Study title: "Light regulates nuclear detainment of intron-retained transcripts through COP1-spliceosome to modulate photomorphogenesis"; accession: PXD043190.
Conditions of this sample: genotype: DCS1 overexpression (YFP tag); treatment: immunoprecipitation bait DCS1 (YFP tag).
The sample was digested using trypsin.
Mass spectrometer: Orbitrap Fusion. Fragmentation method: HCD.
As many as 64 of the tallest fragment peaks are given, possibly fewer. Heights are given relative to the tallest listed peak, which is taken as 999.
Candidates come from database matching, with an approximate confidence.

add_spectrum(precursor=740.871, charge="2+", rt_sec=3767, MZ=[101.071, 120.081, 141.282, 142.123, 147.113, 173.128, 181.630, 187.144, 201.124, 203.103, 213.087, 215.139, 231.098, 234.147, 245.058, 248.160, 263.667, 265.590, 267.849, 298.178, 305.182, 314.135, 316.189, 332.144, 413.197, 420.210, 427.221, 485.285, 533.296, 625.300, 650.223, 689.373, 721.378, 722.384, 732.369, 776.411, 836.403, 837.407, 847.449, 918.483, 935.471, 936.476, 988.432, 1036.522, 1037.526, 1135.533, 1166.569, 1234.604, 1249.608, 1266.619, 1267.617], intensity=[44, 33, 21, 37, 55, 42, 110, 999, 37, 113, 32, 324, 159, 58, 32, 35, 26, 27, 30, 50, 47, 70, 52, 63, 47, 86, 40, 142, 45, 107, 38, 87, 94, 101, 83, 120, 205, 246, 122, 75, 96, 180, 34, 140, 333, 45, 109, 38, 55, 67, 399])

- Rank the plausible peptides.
  TITETVDSTIDASK
Match confidence: 0.99

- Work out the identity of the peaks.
  147.113 y1; 173.128 int TV-CO; 187.144 a2; 201.124 int TV; 203.103 int TE-CO; 213.087 int TE-H2O; 215.139 b2; 231.098 int TE; 234.147 y2; 298.178 b3-H2O; 305.182 y3; 314.135 int TET-H2O; 316.189 b3; 332.144 int TET; 420.210 y4; 427.221 b4-H2O; 533.296 y5; 625.300 y12-NH3++; 721.378 y7; 732.369 precursor-NH3++; 836.403 y8; 935.471 y9; 1036.522 y10; 1266.619 y12

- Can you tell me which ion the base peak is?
  The ion observed at m/z 187.144 is a2. It represents the first 2 residues (TI), charge 1+, minus CO.

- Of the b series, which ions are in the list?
  b2 and b3.

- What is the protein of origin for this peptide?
  Alanine-tRNA ligase (At2g45060, Q94AZ5), residues 59 to 72.